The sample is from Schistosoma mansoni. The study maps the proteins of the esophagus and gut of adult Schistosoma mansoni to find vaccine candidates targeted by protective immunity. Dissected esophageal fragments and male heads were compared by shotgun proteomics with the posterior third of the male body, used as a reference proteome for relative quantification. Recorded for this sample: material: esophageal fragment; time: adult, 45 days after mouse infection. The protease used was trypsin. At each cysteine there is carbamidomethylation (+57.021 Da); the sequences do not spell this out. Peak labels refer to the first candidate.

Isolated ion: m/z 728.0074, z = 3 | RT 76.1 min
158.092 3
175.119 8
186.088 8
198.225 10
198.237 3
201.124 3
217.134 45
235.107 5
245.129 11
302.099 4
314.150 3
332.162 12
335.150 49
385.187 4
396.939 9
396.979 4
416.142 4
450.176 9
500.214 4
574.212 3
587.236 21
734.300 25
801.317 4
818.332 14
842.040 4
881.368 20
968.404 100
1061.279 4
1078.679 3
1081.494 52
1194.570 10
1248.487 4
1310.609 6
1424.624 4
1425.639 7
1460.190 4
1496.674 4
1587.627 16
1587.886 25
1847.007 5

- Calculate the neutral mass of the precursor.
  Mass (neutral) 2181.000 Da, computed as (m/z − 1.00728) × 3.

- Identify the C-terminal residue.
  Arginine (R)

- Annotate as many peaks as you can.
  {"y1+": 175.12, "y2+": 335.15, "y3+": 450.18, "y4+": 587.24, "y5+": 734.30, "y6+": 881.37, "y7+": 968.40, "y8+": 1081.49, "y9+": 1194.57, "y11+": 1424.62, "y1-NH3+": 158.09, "internal-AN": 186.09, "internal-IS": 201.12, "internal-PF-CO": 217.13, "internal-FS": 235.11, "internal-PF": 245.13, "internal-ADD": 302.10, "internal-PFS-H2O": 314.15, "internal-PFS": 332.16, "internal-NADD": 416.14, "y11+ M+1": 1425.64}

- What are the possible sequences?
  GLPFSANADDIISFFHDCR
Confidence: 99%

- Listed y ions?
  y1, y2, y3, y4, y5, y6, y7, y8, y9 and y11.